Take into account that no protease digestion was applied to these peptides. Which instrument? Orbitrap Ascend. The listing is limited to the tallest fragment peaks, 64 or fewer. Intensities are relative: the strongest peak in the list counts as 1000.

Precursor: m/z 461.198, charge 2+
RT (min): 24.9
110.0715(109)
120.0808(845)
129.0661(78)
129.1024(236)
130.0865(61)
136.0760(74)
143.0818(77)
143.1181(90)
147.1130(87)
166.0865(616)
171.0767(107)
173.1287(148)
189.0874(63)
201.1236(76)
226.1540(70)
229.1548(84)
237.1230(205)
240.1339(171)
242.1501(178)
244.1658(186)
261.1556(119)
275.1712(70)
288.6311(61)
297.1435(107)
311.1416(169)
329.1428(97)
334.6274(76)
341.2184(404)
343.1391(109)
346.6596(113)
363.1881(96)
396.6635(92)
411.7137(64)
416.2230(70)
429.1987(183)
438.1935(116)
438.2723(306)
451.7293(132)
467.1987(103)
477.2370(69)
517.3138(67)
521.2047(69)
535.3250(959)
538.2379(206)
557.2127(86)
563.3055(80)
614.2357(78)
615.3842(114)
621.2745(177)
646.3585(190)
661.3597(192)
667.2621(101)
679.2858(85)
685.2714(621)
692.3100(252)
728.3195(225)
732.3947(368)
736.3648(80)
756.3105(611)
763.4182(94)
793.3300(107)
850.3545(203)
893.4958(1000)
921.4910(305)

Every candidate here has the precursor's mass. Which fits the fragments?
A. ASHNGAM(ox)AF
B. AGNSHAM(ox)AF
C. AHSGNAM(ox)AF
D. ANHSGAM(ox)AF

AGNSHAM(ox)AF, option B. Matches among the b and y ions: 8 for A, 11 for B, 8 for C and 8 for D.

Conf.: firm
Fragment ions:
- H immonium, 110.0715
- F immonium, 120.0808
- b2, 129.0661
- y1, 166.0865
- y2, 237.1230
- b7-NH3^2+, 334.6274
- b7^2+, 343.1391
- p-CH4SO^2+, 429.1987
- b5, 467.1987
- b6-NH3, 521.2047
- b6, 538.2379
- b7-CH4SO, 621.2745
- b7-H2O, 667.2621
- y6, 679.2858
- b7, 685.2714
- b8-CH4SO, 692.3100
- a8, 728.3195
- b8, 756.3105
- y7, 793.3300
- y8, 850.3545